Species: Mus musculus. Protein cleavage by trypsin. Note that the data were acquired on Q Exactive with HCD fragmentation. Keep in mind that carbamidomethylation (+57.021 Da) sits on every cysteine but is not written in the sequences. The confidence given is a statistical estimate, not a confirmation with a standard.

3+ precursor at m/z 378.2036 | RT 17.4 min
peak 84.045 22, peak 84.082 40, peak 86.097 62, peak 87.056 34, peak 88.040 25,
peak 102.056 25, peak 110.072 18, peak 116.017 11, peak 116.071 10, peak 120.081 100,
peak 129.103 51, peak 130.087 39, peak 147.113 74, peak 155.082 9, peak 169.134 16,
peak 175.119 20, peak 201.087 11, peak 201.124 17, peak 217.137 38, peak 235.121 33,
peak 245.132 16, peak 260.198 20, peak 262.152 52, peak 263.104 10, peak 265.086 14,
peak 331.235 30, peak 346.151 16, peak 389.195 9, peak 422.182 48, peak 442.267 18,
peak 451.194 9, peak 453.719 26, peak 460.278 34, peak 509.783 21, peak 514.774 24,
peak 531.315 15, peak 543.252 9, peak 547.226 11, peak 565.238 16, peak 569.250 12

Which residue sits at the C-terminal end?
Lysine, K.

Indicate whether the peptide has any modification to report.
Yep: deamidation on Q7.

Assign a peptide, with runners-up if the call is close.
NTRETAQ[Deamidated]AIK
Reliability: 99%
Runners-up: none

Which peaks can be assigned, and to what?
147.113: y1, 260.198: y2, 331.235: y3, 460.278: y4, 531.315: y5, 509.783: y9++, 129.103: y1-H2O, 130.087: y1-NH3, 442.267: y4-H2O, 87.056: a1, 84.045: immonium E-H2O, 84.082: immonium K-NH3, 86.097: immonium L/I, 102.056: immonium E